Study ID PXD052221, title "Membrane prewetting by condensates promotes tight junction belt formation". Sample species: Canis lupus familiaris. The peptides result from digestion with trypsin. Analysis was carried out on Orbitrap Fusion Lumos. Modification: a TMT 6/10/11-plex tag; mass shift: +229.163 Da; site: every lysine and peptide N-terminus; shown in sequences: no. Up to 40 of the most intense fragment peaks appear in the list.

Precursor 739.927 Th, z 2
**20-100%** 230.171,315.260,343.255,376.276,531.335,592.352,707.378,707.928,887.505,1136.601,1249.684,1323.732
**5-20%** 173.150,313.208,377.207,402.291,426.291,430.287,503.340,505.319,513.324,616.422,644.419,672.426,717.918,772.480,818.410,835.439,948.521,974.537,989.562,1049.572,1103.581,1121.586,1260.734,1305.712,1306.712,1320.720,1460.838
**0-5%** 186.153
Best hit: LSTLQDSEK
Est. probability: 99%
PTMs: only the fixed ones; Formula: C58[13C]8H113N13[15N]2O22; Share of listed intensity explained: 70%; Bond coverage: 8 of 8; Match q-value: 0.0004; Source protein: A-kinase anchoring protein 9 (AKAP9, A0A8C0T9C7); Species: Canis lupus; Residues whose order the peaks leave open: none
Fragment assignments: y1 at 376.276; y2 at 505.319; y3 at 592.352; y4 at 707.378; y5 at 835.439; y6 at 948.521; y7 at 1049.572; y8 at 1136.601; b1 at 343.255; b2 at 430.287; b3 at 531.335; b4 at 644.419; b5 at 772.480; b6 at 887.505; b7 at 974.537; b8 at 1103.581; y5-NH3 at 818.410; b3-H2O at 513.324; a1 at 315.260; a2 at 402.291; a3 at 503.340; a4 at 616.422; cleaved tag at 230.171